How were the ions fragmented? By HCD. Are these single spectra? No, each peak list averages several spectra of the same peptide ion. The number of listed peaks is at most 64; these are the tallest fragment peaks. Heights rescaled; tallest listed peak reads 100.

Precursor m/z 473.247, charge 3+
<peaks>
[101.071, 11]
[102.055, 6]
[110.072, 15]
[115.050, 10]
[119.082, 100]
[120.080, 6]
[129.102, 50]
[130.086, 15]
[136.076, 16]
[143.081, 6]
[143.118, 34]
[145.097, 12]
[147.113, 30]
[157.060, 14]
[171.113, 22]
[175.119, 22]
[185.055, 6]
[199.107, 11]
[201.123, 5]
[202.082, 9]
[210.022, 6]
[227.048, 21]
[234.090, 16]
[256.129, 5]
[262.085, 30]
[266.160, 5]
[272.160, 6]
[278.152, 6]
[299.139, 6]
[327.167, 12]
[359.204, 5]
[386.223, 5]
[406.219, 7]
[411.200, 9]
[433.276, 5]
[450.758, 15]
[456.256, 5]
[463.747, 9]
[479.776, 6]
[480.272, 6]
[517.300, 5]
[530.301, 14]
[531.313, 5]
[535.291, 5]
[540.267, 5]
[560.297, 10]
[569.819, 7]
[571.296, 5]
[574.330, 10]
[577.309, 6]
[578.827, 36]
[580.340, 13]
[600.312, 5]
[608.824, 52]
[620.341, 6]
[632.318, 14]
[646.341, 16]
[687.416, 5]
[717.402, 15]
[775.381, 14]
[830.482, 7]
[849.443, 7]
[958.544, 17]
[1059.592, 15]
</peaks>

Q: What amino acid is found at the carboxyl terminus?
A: K, lysine.

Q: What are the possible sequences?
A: TC[Carbamidomethyl]PTGAIHFGTKK (near certain, 99%)

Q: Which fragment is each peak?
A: y1-H2O at 129.102 | y11++ at 578.827 | y1 at 147.113 | b2 at 262.085 | y9 at 958.544 | a2 at 234.090 | y1-NH3 at 130.086 | y6 at 717.402 | y10 at 1059.592 | H immonium at 110.072 | y10++ at 530.301 | y5 at 580.340 | internal-PTGA at 327.167 | y7 at 830.482 | y11-H2O++ at 569.819 | y9++ at 479.776 | F immonium at 120.080 | y9++ isotope at 480.272 | internal-PTGAIH at 577.309 | y4 at 433.276 | y11+++ at 386.223 | y6++ at 359.204 | internal-PTG at 256.129